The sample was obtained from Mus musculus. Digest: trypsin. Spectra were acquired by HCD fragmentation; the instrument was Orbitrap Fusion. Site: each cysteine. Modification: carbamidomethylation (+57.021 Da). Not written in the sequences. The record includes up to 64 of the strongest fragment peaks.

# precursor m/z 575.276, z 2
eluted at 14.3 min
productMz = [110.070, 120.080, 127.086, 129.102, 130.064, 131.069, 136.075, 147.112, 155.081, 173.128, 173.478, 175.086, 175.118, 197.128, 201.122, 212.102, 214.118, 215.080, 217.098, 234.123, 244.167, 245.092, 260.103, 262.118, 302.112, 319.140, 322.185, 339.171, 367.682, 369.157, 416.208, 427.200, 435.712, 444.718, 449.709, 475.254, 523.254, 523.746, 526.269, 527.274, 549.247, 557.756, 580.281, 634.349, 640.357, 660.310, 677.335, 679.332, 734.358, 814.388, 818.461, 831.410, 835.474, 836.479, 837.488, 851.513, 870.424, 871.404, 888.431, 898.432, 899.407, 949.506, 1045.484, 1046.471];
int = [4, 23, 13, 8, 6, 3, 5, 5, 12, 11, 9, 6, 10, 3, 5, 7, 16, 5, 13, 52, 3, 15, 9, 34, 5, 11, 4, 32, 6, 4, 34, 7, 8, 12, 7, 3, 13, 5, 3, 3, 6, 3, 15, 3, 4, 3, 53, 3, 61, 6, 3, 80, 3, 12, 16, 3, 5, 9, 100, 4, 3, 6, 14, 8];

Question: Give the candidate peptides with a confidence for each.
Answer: NFGPGPGSNFR - almost certain

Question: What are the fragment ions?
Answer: y1 +R (175.118), y2 +F (322.185), y5 +GSN (580.281), y6 +P (677.335), y6^2 (339.171), y7 +G (734.358), y7^2 (367.682), y8 +P (831.410), y8^2 (416.208), y9 +G (888.431), y9^2 (444.718), b2 +NF (262.118), b3 +G (319.140), y6-NH3 (660.310), y8-NH3 (814.388), y9-H2O (870.424), y9-NH3 (871.404), y9-H2O^2 (435.712), b2-NH3 (245.092), b3-NH3 (302.112), a2 (234.123), internal GP-CO (127.086), internal GP (155.081), internal GPG (212.102), immonium F (120.080)

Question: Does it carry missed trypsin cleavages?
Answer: There are none.

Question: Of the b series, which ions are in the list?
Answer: b2 and b3.

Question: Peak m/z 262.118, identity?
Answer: The peak at m/z 262.118 is b2: the first 2 residues (NF), charge 1+.

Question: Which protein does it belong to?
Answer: Heterogeneous nuclear ribonucleoproteins A2/B1 (Hnrnpa2b1, O88569), residues 218 to 228.